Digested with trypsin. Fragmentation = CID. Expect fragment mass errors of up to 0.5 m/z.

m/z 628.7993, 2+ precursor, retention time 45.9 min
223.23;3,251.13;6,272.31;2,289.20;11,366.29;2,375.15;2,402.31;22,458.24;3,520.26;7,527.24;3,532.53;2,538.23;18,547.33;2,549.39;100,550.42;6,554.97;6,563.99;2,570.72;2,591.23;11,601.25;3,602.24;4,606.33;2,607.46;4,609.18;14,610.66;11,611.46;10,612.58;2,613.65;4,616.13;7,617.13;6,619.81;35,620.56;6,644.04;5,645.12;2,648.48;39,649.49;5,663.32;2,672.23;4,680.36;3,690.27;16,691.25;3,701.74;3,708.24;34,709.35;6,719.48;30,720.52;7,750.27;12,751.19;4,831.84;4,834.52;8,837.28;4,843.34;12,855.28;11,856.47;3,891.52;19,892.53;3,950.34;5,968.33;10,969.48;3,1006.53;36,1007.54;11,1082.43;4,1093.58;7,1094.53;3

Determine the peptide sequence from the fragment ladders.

Precursor neutral mass is 1255.584 Da (m/z 628.7993, charge state 2+).

Beginning at water plus a proton (19.018), read the y ions from the C-terminus:
y2 289.20: +270.18 = a gap that fits N + R (order open)
y3 402.31: +113.11 = L/I
y4 549.39: +147.08 = F
y5 648.48: +99.09 = V
y6 719.48: +71.00 = A
y7 834.52: +115.04 = D
y8 891.52: +57.00 = G
y9 1006.53: +115.01 = D
y10 1093.58: +87.05 = S
From the end of the y ladder to the whole peptide (MH+): 163.01 = Y

We read the b series from the N-terminus, starting from a proton (1.007):
b2 251.13: +250.12 = a gap that fits C + F, or C + M(+15.99), or H + L/I, or S + Y (order open)
b3 366.29: +115.16 = D
b5 538.23: +171.94 = a gap that fits A + T, or D + G (order open)
b6 609.18: +70.95 = A
b7 708.24: +99.06 = V
b8 855.28: +147.04 = F
b10 1082.43: +227.15 = a gap that fits A + R, or K/Q + V, or L/I + N (order open)
From the end of the b ladder to the whole peptide (MH+, less water): 156.15 = R

b 1082.43 plus y 289.20 differs from the neutral mass plus two protons by 114.03 = N

For the matched peptide, YSDGDAVFLNR, the calculated mass is 1255.583 Da. The masses do not tell L from I, so that choice is not read from the ladders.

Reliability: 99%
Fragment ions:
  289.20 y2
  402.31 y3
  549.39 y4
  648.48 y5
  719.48 y6
  834.52 y7
  891.52 y8
  1006.53 y9
  1093.58 y10
  547.33 y10^2
  251.13 b2
  366.29 b3
  538.23 b5
  609.18 b6
  708.24 b7
  855.28 b8
  1082.43 b10
  520.26 b5-H2O
  591.23 b6-H2O
  690.27 b7-H2O
  223.23 a2
  680.36 a7
  619.81 precursor-H2O^2
  550.42 y4+i
  649.49 y5+i
  691.25 b7-H2O+i
  709.35 b7+i
  720.52 y6+i
  856.47 b8+i
  892.53 y8+i
  1007.54 y9+i
  1094.53 y10+i